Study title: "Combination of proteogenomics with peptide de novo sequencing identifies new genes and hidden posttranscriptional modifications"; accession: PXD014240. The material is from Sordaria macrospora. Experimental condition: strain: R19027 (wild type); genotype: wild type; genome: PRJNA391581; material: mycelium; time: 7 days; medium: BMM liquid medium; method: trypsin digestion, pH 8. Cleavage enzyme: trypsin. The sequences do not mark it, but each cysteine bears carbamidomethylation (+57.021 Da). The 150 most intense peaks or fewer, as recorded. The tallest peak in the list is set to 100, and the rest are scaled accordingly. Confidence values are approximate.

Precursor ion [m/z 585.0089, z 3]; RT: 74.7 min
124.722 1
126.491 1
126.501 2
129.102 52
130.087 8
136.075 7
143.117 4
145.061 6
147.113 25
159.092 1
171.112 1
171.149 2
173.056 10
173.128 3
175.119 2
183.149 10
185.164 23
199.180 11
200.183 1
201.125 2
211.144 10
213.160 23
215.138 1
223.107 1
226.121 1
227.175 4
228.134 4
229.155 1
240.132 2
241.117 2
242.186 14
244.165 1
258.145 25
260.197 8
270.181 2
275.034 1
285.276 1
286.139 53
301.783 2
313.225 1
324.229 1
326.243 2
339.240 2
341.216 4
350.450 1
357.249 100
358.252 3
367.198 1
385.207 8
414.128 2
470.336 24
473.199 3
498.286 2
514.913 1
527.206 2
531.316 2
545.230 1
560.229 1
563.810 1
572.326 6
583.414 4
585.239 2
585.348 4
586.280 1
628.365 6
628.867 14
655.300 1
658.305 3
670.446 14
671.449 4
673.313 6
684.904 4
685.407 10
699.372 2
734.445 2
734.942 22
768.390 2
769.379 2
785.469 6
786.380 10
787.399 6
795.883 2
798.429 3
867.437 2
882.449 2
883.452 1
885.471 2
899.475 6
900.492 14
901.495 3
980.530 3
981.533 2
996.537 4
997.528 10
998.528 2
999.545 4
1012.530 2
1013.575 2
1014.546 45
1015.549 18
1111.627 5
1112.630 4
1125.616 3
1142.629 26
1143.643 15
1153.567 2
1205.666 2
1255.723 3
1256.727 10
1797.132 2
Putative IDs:
1. DGIVLLKNDDSILPLK | almost certain
Mods: none
Monoisotopic mass: 1752.0033 Da
Precursor mass error: +0.9 ppm
Explained intensity: 75%
Protein: Beta-glucosidase cel3A (SMACR_05638, A0A8S8ZIP8)
Residues: 353-368
Organism: Sordaria macrospora
Precursor neutral mass: 1752.005 Da
Order taken from the database: D1-G2, S11-I12
Fragment annotation:
y1-18 129.10
y1-17 130.09
int GI-28 143.12
a2 145.06
y1 147.11
int GI 171.11
b2 173.06
int SI-28 173.13
int LP-28 183.15
int IV-28 185.16
int LL-28 199.18
int LL-28 M+1 200.18
int SI 201.13
int LP 211.14
int IV 213.16
int LL 227.18
y2-18 242.19
a3 258.15
y2 260.20
int GIV 270.18
b3 286.14
int ILP 324.23
int IVL 326.24
y3-18 339.24
y3 357.25
y3 M+1 358.25
b4-18 367.20
b4 385.21
y4 470.34
int KNDD 473.20
b5 498.29
y11(2+) 628.37
y6 670.45
y6 M+1 671.45
y12(2+) 684.90
y13(2+) 734.45
y7 785.47
y8 900.49
y8 M+1 901.50
y9-18 996.54
y9-17 997.53
y9-17 M+1 998.53
y9 1014.55
y9 M+1 1015.55
y10-17 1125.62
y10 1142.63
y10 M+1 1143.64
b11-17 1153.57
y11 1255.72